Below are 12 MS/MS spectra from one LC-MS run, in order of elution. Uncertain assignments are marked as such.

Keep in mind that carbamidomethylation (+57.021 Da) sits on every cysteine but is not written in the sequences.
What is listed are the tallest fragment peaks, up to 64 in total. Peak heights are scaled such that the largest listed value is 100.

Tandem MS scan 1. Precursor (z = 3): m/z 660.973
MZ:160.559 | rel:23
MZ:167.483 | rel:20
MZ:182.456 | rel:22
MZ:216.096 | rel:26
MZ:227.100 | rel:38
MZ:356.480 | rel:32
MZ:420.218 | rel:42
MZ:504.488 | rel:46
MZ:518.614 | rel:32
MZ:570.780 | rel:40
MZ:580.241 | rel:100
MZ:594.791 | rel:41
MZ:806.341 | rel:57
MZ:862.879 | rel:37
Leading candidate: unidentified

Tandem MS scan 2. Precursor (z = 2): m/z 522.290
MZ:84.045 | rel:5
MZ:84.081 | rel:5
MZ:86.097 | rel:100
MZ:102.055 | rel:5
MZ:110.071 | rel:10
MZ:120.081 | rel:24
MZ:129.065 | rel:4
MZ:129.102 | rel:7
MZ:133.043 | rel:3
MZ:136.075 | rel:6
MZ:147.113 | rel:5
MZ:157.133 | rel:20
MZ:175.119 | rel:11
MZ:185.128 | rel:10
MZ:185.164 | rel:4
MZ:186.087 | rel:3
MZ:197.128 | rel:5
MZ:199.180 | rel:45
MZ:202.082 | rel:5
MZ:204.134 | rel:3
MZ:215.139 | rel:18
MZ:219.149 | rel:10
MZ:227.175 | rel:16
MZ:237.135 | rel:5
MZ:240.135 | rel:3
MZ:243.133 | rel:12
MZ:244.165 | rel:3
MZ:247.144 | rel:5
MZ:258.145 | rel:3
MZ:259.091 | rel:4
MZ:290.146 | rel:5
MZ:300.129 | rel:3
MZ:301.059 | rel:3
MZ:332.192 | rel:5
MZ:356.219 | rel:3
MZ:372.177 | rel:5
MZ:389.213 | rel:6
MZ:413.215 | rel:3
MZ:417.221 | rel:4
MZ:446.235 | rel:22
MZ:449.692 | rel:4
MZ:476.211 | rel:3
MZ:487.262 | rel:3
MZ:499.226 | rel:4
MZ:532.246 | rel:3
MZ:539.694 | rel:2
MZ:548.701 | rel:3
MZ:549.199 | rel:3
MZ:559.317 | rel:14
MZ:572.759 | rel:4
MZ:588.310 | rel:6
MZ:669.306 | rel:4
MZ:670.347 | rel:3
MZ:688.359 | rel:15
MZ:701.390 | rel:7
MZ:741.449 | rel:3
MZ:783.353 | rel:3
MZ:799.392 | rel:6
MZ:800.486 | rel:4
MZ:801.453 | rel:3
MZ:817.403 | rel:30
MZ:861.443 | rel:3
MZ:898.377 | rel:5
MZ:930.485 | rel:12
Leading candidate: ILEEIGGGQK, 0.99
Modifications: none | Chemical formula: C45H78N12O16 | Bonds covered: 8 of 9 | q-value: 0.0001
Ion assignments:
84.045 E-H2O immonium
84.081 K-NH3 immonium
86.097 L/I immonium
102.055 E immonium
129.102 y1-H2O
147.113 y1
186.087 internal-GQ
199.180 a2
215.139 internal-LE-CO
227.175 b2
243.133 internal-LE
258.145 y2-NH3
259.091 internal-EE
300.129 internal-GGGQ
332.192 y3
356.219 b3
372.177 internal-LEE
389.213 y4
446.235 y5
559.317 y6
670.347 y7-H2O
688.359 y7
799.392 y8-H2O
817.403 y8
930.485 y9

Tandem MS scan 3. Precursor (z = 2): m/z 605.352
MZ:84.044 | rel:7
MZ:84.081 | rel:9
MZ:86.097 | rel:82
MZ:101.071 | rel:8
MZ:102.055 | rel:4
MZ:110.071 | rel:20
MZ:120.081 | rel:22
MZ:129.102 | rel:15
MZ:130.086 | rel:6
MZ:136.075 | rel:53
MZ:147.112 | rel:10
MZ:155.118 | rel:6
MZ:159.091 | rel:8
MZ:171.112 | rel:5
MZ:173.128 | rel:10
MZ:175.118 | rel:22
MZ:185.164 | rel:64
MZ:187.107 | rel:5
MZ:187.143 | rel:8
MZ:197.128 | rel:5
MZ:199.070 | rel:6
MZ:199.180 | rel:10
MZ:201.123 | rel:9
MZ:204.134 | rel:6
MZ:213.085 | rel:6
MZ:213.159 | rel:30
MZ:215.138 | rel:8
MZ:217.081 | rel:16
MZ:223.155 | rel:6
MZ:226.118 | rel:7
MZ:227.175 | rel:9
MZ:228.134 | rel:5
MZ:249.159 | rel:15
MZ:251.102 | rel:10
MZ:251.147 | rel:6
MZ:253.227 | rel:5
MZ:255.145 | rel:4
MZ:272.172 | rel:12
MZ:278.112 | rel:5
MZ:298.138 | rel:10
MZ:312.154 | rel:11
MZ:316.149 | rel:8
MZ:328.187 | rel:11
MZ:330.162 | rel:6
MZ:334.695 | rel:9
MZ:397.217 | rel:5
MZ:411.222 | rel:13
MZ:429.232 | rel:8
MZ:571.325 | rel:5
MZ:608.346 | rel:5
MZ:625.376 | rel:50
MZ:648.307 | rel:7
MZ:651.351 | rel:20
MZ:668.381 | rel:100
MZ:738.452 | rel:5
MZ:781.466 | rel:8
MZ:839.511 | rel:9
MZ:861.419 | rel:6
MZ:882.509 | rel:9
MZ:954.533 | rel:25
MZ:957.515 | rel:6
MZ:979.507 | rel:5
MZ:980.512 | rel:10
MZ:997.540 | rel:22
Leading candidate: LVDTLPQK(carb)PR, 0.90
Modifications: carbamylation on K8 | Chemical formula: C53H92N16O16 | Bonds covered: 7 of 9 | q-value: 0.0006
Ion assignments:
84.044 Q-NH3 immonium
86.097 L/I immonium
101.071 Q immonium
175.118 y1
185.164 a2
187.143 internal-TL-CO
197.128 internal-TL-H2O
199.070 internal-DT-H2O
213.159 b2
215.138 internal-TL
217.081 internal-DT
226.118 internal-PQ
255.145 y2-NH3
272.172 y2
298.138 internal-VDT-H2O
312.154 internal-DTL-H2O
316.149 internal-VDT
328.187 b3
330.162 internal-DTL
334.695 y5++
397.217 internal-PQK(carb)
411.222 b4-H2O
429.232 b4
571.325 y4
651.351 y5-NH3
668.381 y5
781.466 y6
882.509 y7
980.512 y8-NH3
997.540 y8

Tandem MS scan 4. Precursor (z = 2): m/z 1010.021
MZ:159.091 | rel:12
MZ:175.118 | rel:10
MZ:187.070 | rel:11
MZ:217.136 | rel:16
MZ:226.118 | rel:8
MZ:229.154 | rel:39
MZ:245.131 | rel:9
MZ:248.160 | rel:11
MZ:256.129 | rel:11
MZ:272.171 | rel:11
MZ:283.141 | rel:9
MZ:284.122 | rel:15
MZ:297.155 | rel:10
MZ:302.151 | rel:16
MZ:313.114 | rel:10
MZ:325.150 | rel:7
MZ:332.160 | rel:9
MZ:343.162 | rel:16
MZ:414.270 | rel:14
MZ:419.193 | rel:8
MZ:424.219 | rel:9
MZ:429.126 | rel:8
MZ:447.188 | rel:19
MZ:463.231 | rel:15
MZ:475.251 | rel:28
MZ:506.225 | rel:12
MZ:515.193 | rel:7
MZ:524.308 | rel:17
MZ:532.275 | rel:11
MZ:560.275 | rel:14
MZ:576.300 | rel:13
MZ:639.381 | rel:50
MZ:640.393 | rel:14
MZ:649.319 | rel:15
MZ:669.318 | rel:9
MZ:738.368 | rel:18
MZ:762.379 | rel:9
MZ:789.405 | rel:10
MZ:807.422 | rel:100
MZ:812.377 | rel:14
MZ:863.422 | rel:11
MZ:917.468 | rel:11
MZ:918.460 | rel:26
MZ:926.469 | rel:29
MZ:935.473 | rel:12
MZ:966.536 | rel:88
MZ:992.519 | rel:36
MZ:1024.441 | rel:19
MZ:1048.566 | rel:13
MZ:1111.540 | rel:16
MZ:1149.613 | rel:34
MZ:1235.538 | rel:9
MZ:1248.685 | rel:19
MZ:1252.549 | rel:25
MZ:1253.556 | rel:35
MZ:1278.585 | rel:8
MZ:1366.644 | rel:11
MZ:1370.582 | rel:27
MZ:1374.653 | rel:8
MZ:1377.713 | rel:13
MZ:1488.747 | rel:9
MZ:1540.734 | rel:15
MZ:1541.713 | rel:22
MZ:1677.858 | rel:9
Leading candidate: ALGGNTQEVTLQPGEYITK, 0.90
Modifications: none | Chemical formula: C88H143N23O31 | Bonds covered: 8 of 18 | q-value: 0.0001
Ion assignments:
248.160 y2
283.141 internal-QPG
284.122 internal-PGE
447.188 internal-PGEY
524.308 y4
807.422 y7
917.468 y8-H2O
918.460 y8-NH3
935.473 y8
1048.566 y9
1149.613 y10
1248.685 y11
1377.713 y12
1488.747 y13-NH3

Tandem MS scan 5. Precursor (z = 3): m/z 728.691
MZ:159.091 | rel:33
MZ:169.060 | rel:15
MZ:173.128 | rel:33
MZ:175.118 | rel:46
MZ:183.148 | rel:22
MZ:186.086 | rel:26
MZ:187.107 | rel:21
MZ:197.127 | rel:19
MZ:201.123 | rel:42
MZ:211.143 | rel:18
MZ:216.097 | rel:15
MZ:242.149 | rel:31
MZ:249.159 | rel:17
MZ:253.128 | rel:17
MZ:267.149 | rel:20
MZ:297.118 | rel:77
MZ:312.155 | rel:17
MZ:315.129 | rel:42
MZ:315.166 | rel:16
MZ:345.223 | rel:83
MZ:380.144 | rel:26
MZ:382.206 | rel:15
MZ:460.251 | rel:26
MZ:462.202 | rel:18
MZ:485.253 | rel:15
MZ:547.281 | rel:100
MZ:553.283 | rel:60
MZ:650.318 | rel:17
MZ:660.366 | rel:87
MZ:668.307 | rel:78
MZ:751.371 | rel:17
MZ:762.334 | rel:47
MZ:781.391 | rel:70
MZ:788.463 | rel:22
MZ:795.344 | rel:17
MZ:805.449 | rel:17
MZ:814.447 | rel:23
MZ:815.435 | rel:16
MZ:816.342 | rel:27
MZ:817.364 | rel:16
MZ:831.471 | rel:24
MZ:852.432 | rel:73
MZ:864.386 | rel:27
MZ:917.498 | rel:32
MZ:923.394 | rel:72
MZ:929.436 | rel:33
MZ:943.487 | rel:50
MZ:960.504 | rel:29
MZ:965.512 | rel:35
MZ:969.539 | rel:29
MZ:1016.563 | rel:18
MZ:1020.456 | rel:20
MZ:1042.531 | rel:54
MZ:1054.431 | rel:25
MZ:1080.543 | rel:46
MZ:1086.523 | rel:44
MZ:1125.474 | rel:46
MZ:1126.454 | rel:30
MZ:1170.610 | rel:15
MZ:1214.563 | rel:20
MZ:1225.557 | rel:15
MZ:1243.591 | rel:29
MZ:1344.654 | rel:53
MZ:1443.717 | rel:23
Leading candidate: WLHNEDQMAVEK(carb)LSDGIR, 0.90
Modifications: carbamylation on K12 | Chemical formula: C93H146N28O31S | Bonds covered: 11 of 17 | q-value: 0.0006
Ion assignments:
159.091 W immonium
175.118 y1
345.223 y3
460.251 y4
462.202 b7++
547.281 y5
660.366 y6
795.344 b6
814.447 y7-NH3
831.471 y7
923.394 b7
943.487 y8-NH3
960.504 y8
1054.431 b8
1125.474 b9

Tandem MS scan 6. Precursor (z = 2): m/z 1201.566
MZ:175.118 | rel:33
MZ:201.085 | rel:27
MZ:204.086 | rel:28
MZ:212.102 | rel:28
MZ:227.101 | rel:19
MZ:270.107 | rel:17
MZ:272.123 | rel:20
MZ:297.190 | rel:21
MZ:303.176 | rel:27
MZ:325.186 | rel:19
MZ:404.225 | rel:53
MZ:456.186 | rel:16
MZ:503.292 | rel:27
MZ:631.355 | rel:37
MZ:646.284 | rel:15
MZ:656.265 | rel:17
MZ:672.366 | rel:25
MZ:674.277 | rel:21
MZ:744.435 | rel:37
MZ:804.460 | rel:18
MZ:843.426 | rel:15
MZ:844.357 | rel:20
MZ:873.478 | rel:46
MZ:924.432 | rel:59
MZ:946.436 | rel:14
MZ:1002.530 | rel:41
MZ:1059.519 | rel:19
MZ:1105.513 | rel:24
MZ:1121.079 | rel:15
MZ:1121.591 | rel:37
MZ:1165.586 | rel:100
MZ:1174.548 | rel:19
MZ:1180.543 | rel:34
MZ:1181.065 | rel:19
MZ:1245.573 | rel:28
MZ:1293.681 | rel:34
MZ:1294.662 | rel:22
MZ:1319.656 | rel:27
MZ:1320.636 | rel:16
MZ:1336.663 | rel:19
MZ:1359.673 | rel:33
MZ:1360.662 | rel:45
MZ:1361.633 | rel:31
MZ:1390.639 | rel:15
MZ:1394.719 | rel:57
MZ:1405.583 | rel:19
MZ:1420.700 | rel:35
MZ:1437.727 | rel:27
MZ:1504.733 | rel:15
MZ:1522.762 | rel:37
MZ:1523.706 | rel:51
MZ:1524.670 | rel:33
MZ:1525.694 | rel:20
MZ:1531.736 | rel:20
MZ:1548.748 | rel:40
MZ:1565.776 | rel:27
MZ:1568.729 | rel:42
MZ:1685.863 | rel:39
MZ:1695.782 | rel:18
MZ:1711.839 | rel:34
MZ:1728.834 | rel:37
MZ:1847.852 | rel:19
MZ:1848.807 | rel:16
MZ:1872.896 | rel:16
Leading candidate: AEAESWYQTK(carb)YEELQVTAGR, 0.90
Modifications: carbamylation on K10 | Chemical formula: C105H156N28O37 | Bonds covered: 15 of 19 | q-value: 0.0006
Ion assignments:
175.118 y1
201.085 b2
272.123 b3
303.176 y3
404.225 y4
503.292 y5
631.355 y6
646.284 a6
656.265 b6-H2O
674.277 b6
744.435 y7
873.478 y8
1002.530 y9
1105.513 b19-H2O++
1165.586 y10
1319.656 y11-NH3
1336.663 y11
1420.700 y12-NH3
1437.727 y12
1548.748 y13-NH3
1565.776 y13
1711.839 y14-NH3
1728.834 y14

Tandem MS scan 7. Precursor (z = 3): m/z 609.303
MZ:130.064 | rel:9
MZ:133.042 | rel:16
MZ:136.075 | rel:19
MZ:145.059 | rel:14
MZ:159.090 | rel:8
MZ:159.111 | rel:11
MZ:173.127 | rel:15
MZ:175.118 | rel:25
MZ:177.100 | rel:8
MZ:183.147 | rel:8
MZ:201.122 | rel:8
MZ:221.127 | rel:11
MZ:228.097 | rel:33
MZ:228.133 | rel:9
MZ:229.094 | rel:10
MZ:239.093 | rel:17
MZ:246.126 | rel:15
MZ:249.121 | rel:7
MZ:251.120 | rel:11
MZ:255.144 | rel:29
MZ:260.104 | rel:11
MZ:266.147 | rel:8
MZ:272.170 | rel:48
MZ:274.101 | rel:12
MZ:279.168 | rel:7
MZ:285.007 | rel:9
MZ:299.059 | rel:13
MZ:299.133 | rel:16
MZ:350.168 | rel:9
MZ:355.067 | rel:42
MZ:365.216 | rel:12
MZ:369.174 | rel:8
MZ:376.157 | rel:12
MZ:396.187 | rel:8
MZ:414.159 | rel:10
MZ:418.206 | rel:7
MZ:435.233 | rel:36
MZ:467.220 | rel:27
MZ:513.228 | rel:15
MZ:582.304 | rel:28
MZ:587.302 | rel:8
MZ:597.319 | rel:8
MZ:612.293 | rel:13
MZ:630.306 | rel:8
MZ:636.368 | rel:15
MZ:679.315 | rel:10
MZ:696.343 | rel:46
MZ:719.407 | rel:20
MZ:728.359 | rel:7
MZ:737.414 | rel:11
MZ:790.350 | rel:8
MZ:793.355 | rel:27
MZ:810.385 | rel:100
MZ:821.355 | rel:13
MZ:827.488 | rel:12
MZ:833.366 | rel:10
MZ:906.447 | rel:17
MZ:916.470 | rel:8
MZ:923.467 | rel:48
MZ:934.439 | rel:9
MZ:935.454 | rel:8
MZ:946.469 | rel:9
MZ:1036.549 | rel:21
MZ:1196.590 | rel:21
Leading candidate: SGTAS(fo)VVCLLNNFYPR, 0.85
Modifications: formylation on S5 | Chemical formula: C80H124N22O25S | Bonds covered: 10 of 15
Ion assignments:
133.042 C(cam) immonium
136.075 Y immonium
145.059 b2
175.118 y1
228.097 b3-H2O
228.133 internal-LN
229.094 internal-NN
255.144 y2-NH3
260.104 internal-VC
272.170 y2
299.133 b4-H2O
376.157 internal-NNF
414.159 b5-H2O
418.206 y3-NH3
435.233 y3
513.228 b6-H2O
582.304 y4
612.293 b7-H2O
630.306 b7
679.315 y5-NH3
696.343 y5
793.355 y6-NH3
810.385 y6
906.447 y7-NH3
923.467 y7
1036.549 y8
1196.590 y9

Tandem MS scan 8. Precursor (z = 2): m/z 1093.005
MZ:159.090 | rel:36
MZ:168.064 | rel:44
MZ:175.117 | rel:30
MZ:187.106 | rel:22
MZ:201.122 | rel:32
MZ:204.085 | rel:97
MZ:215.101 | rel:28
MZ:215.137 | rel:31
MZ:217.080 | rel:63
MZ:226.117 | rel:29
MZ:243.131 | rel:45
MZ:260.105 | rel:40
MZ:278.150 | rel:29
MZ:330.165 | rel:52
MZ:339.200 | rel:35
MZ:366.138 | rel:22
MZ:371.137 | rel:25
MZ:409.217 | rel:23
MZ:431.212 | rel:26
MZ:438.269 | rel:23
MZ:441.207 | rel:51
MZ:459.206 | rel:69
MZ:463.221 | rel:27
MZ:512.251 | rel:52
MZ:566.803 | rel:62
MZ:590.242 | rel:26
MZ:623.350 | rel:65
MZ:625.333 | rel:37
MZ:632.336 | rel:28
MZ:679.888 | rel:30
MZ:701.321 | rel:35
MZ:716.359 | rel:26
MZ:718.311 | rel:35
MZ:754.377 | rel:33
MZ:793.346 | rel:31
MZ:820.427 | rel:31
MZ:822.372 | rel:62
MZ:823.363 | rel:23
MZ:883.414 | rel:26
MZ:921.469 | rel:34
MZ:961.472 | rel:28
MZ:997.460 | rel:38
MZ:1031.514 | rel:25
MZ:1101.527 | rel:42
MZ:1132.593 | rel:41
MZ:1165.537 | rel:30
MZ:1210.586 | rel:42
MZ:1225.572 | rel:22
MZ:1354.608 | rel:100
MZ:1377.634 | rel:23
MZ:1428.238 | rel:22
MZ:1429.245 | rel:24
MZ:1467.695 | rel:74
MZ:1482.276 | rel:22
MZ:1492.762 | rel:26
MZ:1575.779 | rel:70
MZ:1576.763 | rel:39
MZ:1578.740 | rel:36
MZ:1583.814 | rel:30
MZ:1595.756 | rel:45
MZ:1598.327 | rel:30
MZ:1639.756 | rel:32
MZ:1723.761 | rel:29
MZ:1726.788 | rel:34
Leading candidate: TDLEMQIES(fo)LNEELAYMK, 0.90
Modifications: formylation on S9 | Chemical formula: C93H149N21O35S2 | Bonds covered: 14 of 17 | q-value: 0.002
Ion assignments:
217.080 b2
278.150 y2
330.165 b3
431.212 a4
441.207 y3
459.206 b4
512.251 y4
590.242 b5
625.333 y5
718.311 b6
754.377 y6
883.414 y7
997.460 y8
1225.572 y10
1354.608 y11
1467.695 y12
1578.740 y13-NH3
1595.756 y13
1726.788 y14

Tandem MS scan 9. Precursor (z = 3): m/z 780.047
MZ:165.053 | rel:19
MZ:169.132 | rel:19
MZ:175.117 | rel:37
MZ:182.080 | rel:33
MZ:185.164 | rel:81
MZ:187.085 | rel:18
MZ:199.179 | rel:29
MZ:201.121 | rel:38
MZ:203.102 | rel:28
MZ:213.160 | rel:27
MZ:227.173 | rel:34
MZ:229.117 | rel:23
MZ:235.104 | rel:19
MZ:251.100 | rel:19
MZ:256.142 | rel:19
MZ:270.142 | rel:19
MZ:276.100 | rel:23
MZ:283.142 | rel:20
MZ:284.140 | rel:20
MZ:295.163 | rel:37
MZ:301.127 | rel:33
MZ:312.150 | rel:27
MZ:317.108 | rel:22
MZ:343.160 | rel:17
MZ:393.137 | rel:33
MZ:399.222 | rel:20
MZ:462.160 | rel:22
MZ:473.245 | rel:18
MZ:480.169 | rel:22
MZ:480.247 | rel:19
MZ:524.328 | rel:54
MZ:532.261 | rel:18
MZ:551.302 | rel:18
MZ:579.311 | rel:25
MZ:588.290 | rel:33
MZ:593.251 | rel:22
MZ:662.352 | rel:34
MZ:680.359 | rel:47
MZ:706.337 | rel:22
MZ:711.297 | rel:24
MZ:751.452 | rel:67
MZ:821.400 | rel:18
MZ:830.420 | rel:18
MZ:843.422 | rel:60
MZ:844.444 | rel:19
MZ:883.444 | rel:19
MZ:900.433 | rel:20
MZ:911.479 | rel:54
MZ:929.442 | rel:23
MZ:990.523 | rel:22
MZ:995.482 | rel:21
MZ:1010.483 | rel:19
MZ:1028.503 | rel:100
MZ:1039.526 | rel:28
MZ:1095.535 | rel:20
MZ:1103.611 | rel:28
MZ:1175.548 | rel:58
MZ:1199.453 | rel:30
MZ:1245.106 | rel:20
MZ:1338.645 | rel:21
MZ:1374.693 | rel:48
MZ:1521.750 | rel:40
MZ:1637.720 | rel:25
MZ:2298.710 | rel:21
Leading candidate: VPVDPATYGQFYGGDSYIILY, 0.90
Modifications: none | Chemical formula: C112H156N22O33 | Bonds covered: 8 of 20 | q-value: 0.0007
Ion assignments:
169.132 a2
182.080 y1
270.142 internal-PAT
295.163 y2
317.108 internal-GGDS
393.137 internal-YGGD
579.311 b6
662.352 b7-H2O
680.359 b7
843.422 b8
900.433 b9
1010.483 b10-H2O
1028.503 b10
1338.645 b12
1637.720 b16-NH3

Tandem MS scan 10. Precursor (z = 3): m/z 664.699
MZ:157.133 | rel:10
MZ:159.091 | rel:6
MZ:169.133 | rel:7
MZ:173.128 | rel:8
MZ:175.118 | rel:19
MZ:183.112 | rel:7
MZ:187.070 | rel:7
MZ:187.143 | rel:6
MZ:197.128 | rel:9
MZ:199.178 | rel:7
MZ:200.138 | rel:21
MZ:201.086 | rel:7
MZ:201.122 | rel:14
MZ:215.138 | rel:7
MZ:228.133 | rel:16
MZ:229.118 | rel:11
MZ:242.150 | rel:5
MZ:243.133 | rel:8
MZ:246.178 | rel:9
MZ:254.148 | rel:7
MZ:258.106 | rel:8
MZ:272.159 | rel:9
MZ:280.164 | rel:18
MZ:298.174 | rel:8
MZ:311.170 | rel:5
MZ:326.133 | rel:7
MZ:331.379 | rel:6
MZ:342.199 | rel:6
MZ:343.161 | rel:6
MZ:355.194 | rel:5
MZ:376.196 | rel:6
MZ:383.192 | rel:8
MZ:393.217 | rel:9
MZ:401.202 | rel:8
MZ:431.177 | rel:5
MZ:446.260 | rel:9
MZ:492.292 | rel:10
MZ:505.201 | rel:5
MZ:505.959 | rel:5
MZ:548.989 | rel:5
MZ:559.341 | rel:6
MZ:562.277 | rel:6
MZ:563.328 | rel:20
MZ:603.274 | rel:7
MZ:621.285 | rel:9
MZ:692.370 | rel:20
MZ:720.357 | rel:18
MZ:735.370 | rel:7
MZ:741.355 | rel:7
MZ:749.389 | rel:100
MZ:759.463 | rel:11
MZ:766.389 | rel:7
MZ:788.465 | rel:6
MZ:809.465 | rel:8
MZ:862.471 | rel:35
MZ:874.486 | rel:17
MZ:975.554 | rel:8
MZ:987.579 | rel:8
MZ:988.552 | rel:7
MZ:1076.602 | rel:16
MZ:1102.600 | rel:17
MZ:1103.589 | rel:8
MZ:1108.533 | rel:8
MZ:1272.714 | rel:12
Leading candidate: SALEYGVPVTLIGEAVFAR, 0.98
Modifications: none | Chemical formula: C92H146N22O27 | Bonds covered: 13 of 18 | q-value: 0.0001
Ion assignments:
169.133 internal-VP-CO
173.128 internal-VT-CO
175.118 y1
183.112 internal-VT-H2O
187.070 internal-GE
187.143 internal-TL-CO
197.128 internal-VP
201.086 internal-EA
201.122 internal-VT
215.138 internal-TL
243.133 internal-LE
254.148 b3-H2O
258.106 internal-GEA
272.159 b3
280.164 internal-PVT-H2O
298.174 internal-PVT
376.196 y3-NH3
383.192 b4-H2O
393.217 y3
401.202 b4
492.292 y4
563.328 y5
603.274 b6-H2O
621.285 b6
692.370 y6
720.357 b7
749.389 y7
862.471 y8
975.554 y9
1076.602 y10
1272.714 y12

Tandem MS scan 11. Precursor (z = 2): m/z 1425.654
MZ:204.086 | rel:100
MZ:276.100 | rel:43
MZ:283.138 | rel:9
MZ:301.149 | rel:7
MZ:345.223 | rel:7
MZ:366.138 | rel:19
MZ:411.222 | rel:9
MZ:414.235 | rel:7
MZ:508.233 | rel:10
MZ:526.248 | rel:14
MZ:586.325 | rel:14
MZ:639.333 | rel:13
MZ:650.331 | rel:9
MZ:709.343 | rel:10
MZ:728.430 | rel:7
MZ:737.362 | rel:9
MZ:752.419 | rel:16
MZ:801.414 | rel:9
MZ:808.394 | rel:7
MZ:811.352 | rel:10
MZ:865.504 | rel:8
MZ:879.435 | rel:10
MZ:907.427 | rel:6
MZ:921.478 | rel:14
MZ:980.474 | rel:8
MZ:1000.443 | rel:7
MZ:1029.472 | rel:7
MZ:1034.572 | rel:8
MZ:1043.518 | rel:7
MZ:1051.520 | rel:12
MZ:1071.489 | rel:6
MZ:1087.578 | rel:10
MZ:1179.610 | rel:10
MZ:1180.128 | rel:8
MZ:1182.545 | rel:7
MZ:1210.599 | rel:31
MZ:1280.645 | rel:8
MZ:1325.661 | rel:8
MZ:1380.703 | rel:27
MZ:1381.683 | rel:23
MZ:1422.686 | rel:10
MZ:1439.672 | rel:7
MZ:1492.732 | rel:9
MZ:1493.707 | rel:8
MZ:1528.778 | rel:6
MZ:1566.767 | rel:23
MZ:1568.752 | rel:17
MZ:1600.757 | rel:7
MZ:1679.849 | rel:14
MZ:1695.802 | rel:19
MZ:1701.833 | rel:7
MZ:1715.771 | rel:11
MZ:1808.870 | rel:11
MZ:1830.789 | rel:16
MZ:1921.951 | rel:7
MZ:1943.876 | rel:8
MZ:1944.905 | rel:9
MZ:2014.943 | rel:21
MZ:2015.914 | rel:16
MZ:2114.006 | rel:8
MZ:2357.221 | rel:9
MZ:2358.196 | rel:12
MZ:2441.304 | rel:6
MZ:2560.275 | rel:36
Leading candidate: EK(carb)LCYVALDFEQEMATAASSSSLEK, 0.85
Modifications: carbamylation on K2 | Chemical formula: C121H192N30O45S2 | Bonds covered: 15 of 24
Ion assignments:
283.138 b2-H2O
301.149 b2
414.235 b3
650.331 y6
737.362 y7
808.394 y8
879.435 y9
907.427 b7
980.474 y10
1051.520 y11
1182.545 y12
1439.672 y14
1715.771 y16
1830.789 y17
1943.876 y18
2014.943 y19
2114.006 y20

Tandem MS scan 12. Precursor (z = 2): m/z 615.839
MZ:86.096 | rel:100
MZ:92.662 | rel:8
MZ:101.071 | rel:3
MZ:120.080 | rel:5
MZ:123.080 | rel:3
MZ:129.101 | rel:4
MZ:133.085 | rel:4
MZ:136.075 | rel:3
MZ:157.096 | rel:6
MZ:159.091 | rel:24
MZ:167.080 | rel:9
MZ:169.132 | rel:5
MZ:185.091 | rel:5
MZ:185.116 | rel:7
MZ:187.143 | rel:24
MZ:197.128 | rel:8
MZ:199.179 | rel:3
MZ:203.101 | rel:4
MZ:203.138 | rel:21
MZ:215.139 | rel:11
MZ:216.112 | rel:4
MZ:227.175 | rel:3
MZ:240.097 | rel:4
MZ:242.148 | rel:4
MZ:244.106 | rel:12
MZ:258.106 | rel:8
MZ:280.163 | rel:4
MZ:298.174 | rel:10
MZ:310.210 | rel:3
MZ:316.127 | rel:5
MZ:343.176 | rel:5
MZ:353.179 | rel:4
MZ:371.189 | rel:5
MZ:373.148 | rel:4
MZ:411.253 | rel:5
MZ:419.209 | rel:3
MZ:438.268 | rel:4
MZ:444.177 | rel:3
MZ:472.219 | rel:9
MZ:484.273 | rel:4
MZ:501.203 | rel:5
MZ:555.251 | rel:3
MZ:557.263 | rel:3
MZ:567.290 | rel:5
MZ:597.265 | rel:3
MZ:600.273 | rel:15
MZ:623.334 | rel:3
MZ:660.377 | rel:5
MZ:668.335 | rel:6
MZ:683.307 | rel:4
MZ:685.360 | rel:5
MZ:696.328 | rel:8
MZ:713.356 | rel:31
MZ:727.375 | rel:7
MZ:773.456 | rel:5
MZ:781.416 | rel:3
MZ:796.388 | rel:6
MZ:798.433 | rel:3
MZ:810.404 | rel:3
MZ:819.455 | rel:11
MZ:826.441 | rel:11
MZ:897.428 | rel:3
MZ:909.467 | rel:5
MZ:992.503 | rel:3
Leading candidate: VGWEQLLTTIA, 0.99
Modifications: none | Chemical formula: C57H91N13O17 | Bonds covered: 7 of 10 | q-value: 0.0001
Ion assignments:
86.096 L/I immonium
101.071 Q immonium
129.101 a2
157.096 b2
159.091 W immonium
185.091 internal-TT-H2O
187.143 internal-LT-CO
197.128 internal-LT-H2O
199.179 internal-LL-CO
203.101 internal-TT
203.138 y2
215.139 internal-LT
216.112 internal-GW-CO
227.175 internal-LL
240.097 internal-EQ-H2O
242.148 internal-QL
244.106 internal-GW
258.106 internal-EQ
316.127 internal-WE
343.176 b3
353.179 internal-EQL-H2O
371.189 internal-EQL
373.148 internal-GWE
472.219 b4
484.273 internal-EQLL
501.203 internal-GWEQ
600.273 b5
685.360 a6
696.328 b6-NH3
713.356 b6
826.441 b7
909.467 b8-H2O

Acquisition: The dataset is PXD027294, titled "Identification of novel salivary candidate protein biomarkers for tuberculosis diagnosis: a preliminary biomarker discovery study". Sample organism: Homo sapiens. Experimental condition: material: saliva. Enzymatic digestion was performed using trypsin. Spectra from Q Exactive, fragmentation method HCD.